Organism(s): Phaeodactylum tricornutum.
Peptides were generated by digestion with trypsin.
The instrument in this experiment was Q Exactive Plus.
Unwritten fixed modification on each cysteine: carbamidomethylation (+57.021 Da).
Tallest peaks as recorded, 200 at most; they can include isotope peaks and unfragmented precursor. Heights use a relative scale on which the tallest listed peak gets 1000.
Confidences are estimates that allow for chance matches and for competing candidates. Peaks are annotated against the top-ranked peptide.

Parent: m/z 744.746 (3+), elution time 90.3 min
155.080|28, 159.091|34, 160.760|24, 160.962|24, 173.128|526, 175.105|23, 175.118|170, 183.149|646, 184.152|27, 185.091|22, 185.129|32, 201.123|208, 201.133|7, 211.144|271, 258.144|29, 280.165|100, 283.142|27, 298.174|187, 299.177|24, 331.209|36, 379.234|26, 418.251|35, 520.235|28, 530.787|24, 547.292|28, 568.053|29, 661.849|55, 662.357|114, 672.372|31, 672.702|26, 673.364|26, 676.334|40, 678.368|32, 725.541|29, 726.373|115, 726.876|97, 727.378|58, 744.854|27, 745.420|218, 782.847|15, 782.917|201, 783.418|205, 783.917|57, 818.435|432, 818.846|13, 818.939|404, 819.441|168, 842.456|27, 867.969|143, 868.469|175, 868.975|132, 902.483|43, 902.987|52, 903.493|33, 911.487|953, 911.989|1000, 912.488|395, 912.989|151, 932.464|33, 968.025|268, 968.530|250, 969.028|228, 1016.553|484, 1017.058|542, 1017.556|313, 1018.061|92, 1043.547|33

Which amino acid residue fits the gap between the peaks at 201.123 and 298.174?
The gap amounts to 97.051; the matching residue is proline (P) at residue mass 97.053.

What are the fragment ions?
y16 2+ isotope = 911.989, y16 2+ = 911.487, internal PL-CO = 183.149, y18 2+ isotope = 1017.058, a2 = 173.128, y18 2+ = 1016.553, y14 2+ = 818.435, y14 2+ isotope = 818.939, y16 2+ 2nd isotope = 912.488, y18 2+ 2nd isotope = 1017.556, internal PL = 211.144, y17 2+ = 968.025, y17 2+ isotope = 968.530, y17 2+ 2nd isotope = 969.028, b2 = 201.123, y13 2+ isotope = 783.418, y13 2+ = 782.917, b3 = 298.174, y15 2+ isotope = 868.469, y1 = 175.118, y14 2+ 2nd isotope = 819.441, y16 2+ 3rd isotope = 912.989, y15 2+ = 867.969, y15 2+ 2nd isotope = 868.975, y12 2+ = 726.373, b3-H2O = 280.165, y12 2+ isotope = 726.876, y18 2+ 3rd isotope = 1018.061, y12 2+ 2nd isotope = 727.378, y13 2+ 2nd isotope = 783.917, y11 2+ = 661.849, y16-H2O 2+ isotope = 902.987, y16-H2O 2+ = 902.483, y5 = 676.334, y3 = 418.251, y9-NH3 = 1043.547, y16-H2O 2+ 2nd isotope = 903.493, internal AL = 185.129, internal SVA = 258.144, y4 = 547.292, internal PL-CO isotope = 184.152, b3 isotope = 299.177, y9 2+ = 530.787

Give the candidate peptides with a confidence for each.
TVPLSVALEYVGTILEESRR 0.99

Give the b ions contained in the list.
b2 and b3.

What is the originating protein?
Uncharacterized protein (PTTT1_LOCUS4270, A0A8J9X0L4), residues 154 to 173.